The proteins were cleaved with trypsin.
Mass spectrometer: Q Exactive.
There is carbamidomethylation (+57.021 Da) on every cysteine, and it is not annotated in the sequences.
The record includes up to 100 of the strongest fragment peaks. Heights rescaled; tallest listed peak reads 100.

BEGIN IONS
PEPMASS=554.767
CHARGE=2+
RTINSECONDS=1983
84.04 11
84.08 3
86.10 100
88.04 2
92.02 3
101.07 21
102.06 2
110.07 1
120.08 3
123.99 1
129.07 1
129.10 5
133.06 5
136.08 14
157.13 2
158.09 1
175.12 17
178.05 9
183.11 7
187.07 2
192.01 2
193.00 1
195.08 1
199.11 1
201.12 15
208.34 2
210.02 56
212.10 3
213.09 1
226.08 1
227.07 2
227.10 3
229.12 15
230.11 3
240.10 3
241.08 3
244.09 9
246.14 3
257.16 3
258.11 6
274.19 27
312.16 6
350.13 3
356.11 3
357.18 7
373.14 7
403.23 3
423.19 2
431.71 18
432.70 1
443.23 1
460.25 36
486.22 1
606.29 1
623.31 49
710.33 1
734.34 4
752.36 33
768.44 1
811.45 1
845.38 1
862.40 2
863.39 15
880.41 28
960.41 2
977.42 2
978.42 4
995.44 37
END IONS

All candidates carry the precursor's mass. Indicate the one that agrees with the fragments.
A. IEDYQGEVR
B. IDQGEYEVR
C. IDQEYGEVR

Answer: C

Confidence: 99%
Fragment annotation: {"Imm-E-H2O": 84.04, "Imm-L/I": 86.10, "Imm-D": 88.04, "Imm-Q": 101.07, "Imm-E": 102.06, "Imm-Y": 136.08, "y1-NH3": 158.09, "y1": 175.12, "internal-GE": 187.07, "a2": 201.12, "b2": 229.12, "internal-QE-CO": 230.11, "internal-QE-H2O": 240.10, "internal-DQ": 244.09, "y2-NH3": 257.16, "internal-QE": 258.11, "y2": 274.19, "y5^2": 312.16, "internal-EYG": 350.13, "b3": 357.18, "internal-DQE": 373.14, "y3": 403.23, "y7-H2O^2": 431.71, "y4-NH3": 443.23, "y4": 460.25, "b4": 486.22, "y5-NH3": 606.29, "y5": 623.31, "y6-H2O": 734.34, "y6": 752.36, "y7-H2O": 862.40, "y7-NH3": 863.39, "y7": 880.41, "y8-H2O": 977.42, "y8-NH3": 978.42, "y8": 995.44}